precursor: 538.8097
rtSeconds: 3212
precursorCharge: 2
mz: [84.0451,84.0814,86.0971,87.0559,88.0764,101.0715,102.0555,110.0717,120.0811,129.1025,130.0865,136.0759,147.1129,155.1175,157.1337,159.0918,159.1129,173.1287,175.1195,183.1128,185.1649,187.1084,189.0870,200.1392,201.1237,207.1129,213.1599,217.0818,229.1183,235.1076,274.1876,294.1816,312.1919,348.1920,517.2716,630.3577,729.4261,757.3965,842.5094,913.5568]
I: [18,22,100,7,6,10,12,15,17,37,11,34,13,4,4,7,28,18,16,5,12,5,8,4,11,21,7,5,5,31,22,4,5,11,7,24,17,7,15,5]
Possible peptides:
1. YALVLQDVR	high
Molecular formula: C49H81N13O14
Calculated mass: 1075.6026 Da
Precursor error: +2.1 ppm
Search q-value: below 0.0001
Protein match: VPS10 domain-containing receptor SorCS2 (SORCS2, Q96PQ0)
Location: 424-432
Taxon: Homo sapiens
Observed mass: 1075.605 Da
Ions assigned: 84.0451: immonium Q-17 | 86.0971: immonium L/I | 101.0715: immonium Q | 136.0759: immonium Y | 175.1195: y1 | 185.1649: LV-28 internal | 207.1129: a2 | 213.1599: LV internal | 235.1076: b2 | 274.1876: y2 | 348.1920: b3 | 517.2716: y4 | 630.3577: y5 | 729.4261: y6 | 842.5094: y7

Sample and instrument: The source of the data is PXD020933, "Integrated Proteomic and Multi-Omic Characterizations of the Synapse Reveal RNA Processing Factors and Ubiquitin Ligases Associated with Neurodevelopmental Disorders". Species listed for the study: Homo sapiens and Mus musculus. Sample conditions: strain: hiPSC-derived induced neurons; material: induced neurons; time: 3 weeks; extract: postsynaptic density fraction. The digesting enzyme was trypsin. Spectra from Q Exactive, fragmentation method HCD.